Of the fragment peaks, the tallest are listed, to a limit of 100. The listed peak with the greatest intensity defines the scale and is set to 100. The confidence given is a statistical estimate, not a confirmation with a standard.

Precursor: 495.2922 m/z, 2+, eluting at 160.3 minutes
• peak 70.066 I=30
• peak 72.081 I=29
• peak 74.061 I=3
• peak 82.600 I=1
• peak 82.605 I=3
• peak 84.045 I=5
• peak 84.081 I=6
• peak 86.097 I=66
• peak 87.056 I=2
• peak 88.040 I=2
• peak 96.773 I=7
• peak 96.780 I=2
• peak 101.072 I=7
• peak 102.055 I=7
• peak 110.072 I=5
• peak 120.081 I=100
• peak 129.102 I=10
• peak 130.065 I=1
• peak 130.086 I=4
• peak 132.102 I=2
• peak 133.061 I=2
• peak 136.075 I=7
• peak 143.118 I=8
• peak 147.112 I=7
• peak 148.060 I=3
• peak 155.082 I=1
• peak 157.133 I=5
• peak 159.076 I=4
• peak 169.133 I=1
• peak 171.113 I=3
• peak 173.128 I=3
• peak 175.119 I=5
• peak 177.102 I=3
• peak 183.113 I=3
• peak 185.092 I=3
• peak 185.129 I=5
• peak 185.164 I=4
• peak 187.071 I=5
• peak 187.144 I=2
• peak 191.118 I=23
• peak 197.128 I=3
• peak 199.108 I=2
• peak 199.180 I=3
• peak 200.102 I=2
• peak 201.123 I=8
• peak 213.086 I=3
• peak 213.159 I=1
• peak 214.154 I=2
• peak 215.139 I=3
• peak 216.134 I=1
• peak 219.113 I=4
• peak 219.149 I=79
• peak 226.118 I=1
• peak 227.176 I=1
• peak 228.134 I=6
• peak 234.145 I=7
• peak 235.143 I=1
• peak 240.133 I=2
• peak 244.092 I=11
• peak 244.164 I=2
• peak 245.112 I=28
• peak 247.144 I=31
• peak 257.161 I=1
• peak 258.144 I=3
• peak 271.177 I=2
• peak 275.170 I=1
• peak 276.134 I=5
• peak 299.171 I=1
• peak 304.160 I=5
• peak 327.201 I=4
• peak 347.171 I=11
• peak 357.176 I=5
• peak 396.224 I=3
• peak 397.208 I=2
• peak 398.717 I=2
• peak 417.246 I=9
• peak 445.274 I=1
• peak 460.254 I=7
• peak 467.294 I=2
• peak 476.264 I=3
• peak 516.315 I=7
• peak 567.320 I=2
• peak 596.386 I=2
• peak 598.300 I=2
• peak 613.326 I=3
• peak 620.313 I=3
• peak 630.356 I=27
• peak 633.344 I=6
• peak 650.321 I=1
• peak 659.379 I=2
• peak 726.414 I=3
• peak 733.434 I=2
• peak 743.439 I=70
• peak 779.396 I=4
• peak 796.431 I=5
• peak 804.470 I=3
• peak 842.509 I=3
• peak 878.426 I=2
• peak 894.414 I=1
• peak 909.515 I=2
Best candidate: FVLNVLRE
Chance of being right: 0.99
PTMs: none | Chemical formula: C46H76N12O12 | Monoisotopic mass: 988.5706 Da | Mass error: -0.7 ppm | Cleavages seen: 6 of 7 | Precursor neutral mass: 988.570 Da | Termini: one end was not made by the enzyme
Peak labels:
148.06,y1
304.16,y2
417.25,y3
516.32,y4
630.36,y5
743.44,y6
247.14,b2
613.33,y5-NH3
726.41,y6-NH3
219.15,a2
185.16,int. VL-CO
213.16,int. VL
228.13,int. LN
327.20,int. VLN
72.08,imm(V)
84.05,imm(E-H2O)
86.10,imm(L/I)
87.06,imm(N)
102.06,imm(E)
120.08,imm(F)

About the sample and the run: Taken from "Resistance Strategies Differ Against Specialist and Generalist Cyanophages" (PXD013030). Sample conditions: organism: Synechococcus; treatment: cyanophage infection. Protease for the digest: trypsin. The mass spectrometer used was Q Exactive, with HCD as the fragmentation method.